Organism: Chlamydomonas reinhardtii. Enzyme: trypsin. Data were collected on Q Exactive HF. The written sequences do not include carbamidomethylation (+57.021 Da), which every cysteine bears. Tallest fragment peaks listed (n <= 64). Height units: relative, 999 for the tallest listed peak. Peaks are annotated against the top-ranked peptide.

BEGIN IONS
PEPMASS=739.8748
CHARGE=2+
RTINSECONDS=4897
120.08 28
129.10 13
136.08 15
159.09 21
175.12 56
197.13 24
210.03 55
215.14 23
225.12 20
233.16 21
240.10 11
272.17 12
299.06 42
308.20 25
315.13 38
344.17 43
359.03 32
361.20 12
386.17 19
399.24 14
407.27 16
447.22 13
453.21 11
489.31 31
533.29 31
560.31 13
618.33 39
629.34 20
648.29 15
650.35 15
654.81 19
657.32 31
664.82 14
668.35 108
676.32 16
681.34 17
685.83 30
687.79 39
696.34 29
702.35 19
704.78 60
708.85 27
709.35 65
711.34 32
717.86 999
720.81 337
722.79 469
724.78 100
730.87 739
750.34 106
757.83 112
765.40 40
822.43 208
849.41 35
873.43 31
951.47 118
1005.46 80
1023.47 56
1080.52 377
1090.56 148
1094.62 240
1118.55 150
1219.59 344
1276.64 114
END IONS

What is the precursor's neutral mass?
Multiplying (m/z − 1.00728) by 2 gives a neutral mass of 1477.735 Da.

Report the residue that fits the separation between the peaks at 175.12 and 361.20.
Observed difference: 186.08. Matching residue: tryptophan (W). Residue mass: 186.08.

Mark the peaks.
[(175.12, "y1"), (361.20, "y2"), (618.33, "y5"), (765.40, "y6"), (822.43, "y7"), (951.47, "y8"), (1080.52, "y9"), (668.35, "y11²⁺"), (399.24, "b3"), (657.32, "b5"), (1005.46, "b9"), (1118.55, "b10"), (344.17, "y2-NH3"), (1219.59, "y10-NH3"), (225.12, "b2-H2O"), (696.34, "b6-H2O"), (215.14, "a2"), (1090.56, "a10"), (730.87, "parent-H2O²⁺"), (120.08, "imm F"), (159.09, "imm W")]

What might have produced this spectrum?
{"(+42.01)-TVREEGFGSLWR": 0.90}